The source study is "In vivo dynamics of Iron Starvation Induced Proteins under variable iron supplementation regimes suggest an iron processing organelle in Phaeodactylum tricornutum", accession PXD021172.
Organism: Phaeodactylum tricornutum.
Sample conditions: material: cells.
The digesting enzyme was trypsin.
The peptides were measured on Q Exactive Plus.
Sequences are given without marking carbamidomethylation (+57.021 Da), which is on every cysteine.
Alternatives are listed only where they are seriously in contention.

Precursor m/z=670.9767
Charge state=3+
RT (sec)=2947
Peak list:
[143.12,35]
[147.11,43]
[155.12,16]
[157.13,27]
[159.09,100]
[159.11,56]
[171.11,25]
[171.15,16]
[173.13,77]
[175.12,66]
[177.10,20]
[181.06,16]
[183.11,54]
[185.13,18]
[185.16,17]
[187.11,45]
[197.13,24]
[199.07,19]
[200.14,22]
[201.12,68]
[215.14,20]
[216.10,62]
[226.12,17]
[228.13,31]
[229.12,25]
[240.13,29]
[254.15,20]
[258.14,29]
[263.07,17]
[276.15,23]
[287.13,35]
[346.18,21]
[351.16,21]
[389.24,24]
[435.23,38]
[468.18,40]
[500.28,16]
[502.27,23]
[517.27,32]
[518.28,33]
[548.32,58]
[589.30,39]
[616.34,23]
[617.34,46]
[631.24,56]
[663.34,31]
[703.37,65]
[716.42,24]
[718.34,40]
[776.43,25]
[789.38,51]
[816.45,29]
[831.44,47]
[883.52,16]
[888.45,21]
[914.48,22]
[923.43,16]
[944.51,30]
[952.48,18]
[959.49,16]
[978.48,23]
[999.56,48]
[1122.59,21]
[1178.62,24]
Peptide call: TDHNYPTGFM(ox)DVVELEK (0.99)
Modified residues: oxidation on M10; Molecular formula: C88H131N21O31S; Precursor error: +2.1 ppm; Cleavages seen: 10 of 16; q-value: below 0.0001; Taxon: Phaeodactylum tricornutum; Order not fixed by the main ion series: T1-N4, P6-F9
Assigned peaks: 147.11 = y1 | 276.15 = y2 | 389.24 = y3 | 518.28 = y4 | 617.34 = y5 | 716.42 = y6 | 831.44 = y7 | 978.48 = y8 | 468.18 = b4 | 631.24 = b5 | 258.14 = y2-H2O | 914.48 = y8-CH4SO | 199.07 = b2-H2O